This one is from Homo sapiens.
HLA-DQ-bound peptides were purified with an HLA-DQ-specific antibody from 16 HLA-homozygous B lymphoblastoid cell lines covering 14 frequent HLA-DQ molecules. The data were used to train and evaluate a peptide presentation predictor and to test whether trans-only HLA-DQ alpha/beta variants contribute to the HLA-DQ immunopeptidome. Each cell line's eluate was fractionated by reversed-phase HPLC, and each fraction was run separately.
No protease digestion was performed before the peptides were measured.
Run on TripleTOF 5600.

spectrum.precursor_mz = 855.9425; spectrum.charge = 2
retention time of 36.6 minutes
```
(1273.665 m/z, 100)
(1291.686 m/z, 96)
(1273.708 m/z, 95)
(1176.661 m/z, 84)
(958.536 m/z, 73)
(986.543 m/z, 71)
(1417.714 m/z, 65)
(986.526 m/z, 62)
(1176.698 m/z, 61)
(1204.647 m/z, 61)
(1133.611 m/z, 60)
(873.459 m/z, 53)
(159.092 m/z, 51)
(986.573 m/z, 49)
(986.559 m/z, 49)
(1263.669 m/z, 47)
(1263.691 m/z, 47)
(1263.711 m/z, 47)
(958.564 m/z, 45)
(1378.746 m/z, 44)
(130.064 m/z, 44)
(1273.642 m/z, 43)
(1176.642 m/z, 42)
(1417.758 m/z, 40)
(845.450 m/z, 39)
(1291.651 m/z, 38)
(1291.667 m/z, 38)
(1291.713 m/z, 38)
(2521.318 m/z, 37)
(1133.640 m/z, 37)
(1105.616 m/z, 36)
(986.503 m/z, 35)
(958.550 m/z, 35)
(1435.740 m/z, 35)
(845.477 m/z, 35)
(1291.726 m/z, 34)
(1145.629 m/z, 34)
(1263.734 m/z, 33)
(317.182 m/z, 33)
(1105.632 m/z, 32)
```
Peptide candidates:
#1 GFQPSRSIIFASWSAG [very likely]
Precursor mass error: +10.5 ppm | Matched intensity: 35% | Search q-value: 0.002 | Organism: Homo sapiens | Precursor neutral mass: 1709.870 Da
What each peak is: b12-H2O at 1273.665, b12 at 1291.686, a11 at 1176.661, b9 at 986.543, b11 at 1204.647, b10 at 1133.611, b8 at 873.459, imm. W at 159.092, a12 at 1263.691, a10 at 1105.616, a9 at 958.550